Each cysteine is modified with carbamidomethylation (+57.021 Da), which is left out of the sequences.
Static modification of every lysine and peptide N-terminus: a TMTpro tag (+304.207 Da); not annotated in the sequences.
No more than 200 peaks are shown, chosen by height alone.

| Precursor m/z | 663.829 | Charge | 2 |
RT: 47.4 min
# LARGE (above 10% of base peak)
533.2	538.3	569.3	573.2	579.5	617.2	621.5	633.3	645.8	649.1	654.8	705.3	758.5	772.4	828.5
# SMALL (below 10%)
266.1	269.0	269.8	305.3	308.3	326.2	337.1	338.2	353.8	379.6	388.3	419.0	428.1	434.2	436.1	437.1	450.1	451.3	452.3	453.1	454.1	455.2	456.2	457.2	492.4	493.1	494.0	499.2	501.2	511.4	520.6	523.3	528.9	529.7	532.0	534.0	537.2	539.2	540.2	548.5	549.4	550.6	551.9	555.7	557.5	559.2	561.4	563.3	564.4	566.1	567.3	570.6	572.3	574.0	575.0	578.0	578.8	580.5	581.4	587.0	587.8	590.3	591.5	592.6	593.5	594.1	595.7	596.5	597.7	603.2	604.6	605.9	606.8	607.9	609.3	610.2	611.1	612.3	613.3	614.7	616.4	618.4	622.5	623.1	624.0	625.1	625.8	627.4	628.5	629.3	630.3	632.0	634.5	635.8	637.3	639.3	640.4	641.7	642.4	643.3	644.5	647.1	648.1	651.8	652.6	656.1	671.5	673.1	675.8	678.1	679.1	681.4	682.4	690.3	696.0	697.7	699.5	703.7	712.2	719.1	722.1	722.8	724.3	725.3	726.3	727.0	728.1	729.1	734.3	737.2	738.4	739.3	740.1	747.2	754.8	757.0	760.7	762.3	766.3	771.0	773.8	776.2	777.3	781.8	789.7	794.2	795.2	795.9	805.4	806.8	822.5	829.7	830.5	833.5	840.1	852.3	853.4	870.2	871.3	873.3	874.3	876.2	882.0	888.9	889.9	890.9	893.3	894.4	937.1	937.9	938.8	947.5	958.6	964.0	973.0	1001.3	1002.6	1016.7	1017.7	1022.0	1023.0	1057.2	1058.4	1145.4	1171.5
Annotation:
  326.2 y_3
  454.1 y_4
  569.3 y_5
  737.2 y_7
  794.2 y_8
  893.3 y_9
  434.2 b_1
  533.2 b_2
  590.3 b_3
  758.5 b_5
  873.3 b_6
  1001.3 b_7
  1058.4 b_8
  437.1 y_4-NH3
  623.1 y_6-NH3
  654.8 precursor-H2O^2
  455.2 y_4+i
  591.5 b_3+i
  624.0 y_6-NH3+i
  795.2 y_8+i
  874.3 b_6+i
  894.4 y_9+i
Interpretation: EVGPADQGSY, confident, 99%
Modifications: only the fixed ones
Chemical formula: C51[13C]7H88N12[15N]2O21
Matched intensity: 20%
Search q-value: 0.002
Protein: Myosin-binding protein C, cardiac-type (MYBPC3, Q14896)
Residues: 70-79
Termini: one end was not made by the enzyme
Order not shown by the fragments: P4-A5, S9-Y10

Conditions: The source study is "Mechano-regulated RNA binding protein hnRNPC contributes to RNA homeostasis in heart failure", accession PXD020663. Source species: Homo sapiens. The sample was digested using trypsin. Tandem mass spectra were obtained on Orbitrap Fusion Lumos by means of CID fragmentation. Low-resolution MS/MS; allow 0.5 m/z on fragment masses.